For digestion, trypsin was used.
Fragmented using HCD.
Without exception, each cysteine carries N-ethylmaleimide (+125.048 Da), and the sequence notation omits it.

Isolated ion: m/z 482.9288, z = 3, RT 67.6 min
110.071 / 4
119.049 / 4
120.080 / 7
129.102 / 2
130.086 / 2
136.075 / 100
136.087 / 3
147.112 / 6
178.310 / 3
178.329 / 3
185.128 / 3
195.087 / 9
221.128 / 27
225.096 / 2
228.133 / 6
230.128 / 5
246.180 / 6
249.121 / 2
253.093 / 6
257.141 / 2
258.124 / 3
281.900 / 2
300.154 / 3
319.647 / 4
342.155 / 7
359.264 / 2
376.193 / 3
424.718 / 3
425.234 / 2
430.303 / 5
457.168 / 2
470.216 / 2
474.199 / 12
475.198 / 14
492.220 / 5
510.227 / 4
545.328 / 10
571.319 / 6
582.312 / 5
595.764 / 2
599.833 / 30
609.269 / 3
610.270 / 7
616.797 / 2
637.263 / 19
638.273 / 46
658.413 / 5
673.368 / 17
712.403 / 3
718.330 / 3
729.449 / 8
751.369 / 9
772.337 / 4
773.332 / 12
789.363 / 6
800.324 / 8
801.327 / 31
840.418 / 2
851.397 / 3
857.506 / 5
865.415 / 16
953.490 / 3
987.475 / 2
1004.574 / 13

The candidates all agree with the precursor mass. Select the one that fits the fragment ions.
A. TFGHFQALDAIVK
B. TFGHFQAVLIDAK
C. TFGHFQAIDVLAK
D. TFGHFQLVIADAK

Candidate A. How many b and y ions match? 15 for A, 11 for B, 13 for C and 9 for D.

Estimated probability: 99%
Fragment ions: Imm-H at 110.07 | Imm-F at 120.08 | y1-H2O at 129.10 | y1-NH3 at 130.09 | y1 at 147.11 | a2 at 221.13 | y2 at 246.18 | b2 at 249.12 | int(ALD) at 300.15 | int(FGH) at 342.16 | y3 at 359.26 | y4 at 430.30 | int(GHFQ) at 470.22 | y5 at 545.33 | y10 2+ at 571.32 | y11 2+ at 599.83 | y6 at 658.41 | y12 2+ at 673.37 | b6 at 718.33 | y7 at 729.45 | b7-NH3 at 772.34 | b7 at 789.36 | y8 at 857.51 | y9 at 1004.57